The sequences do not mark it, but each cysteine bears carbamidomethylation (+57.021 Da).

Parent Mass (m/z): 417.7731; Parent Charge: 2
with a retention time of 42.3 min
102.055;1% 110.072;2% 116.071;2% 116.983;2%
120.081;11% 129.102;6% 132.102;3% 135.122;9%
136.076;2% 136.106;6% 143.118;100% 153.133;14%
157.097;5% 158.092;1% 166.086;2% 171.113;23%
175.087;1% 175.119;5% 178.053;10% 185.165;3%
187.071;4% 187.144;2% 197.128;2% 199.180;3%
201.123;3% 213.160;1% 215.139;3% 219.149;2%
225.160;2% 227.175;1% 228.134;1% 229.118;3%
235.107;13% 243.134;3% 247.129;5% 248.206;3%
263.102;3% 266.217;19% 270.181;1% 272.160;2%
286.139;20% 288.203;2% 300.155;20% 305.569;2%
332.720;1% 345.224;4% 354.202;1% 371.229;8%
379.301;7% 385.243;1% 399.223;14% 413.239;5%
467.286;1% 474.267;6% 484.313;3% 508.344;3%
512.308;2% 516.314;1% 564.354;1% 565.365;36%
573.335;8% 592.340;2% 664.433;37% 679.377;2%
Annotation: y1 = 153.133, y2 = 266.217, y3 = 379.301, y4 = 508.344, y5 = 565.365, y6 = 664.433, y6^2+ = 332.720, b2 = 171.113, b3 = 270.181, y1-H2O = 135.122, y1-NH3 = 136.106, y2-H2O = 248.206, a2 = 143.118, int VG-CO = 129.102, int VG = 157.097, int LV-CO = 185.165, int GE = 187.071, int II-CO = 199.180, int LV = 213.160, int EI-CO = 215.139, int II = 227.175, int EI = 243.134, int VGE = 286.139, int GEI = 300.155, int LVGE = 399.223, int GEII = 413.239, imm E = 102.055
Assignment: GLVGEIIK(+6), 0.99
Mods: a heavy SILAC label on K8 | Formula: C32[13C]6H69N9O11 | Residues the ladder does not order: G1-L2

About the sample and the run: Sample source (organism): Mus musculus. Recorded for this sample: treatment: pulsed SILAC heavy lysine diet. Proteolytic enzyme: trypsin. The experiment used HCD for fragmentation.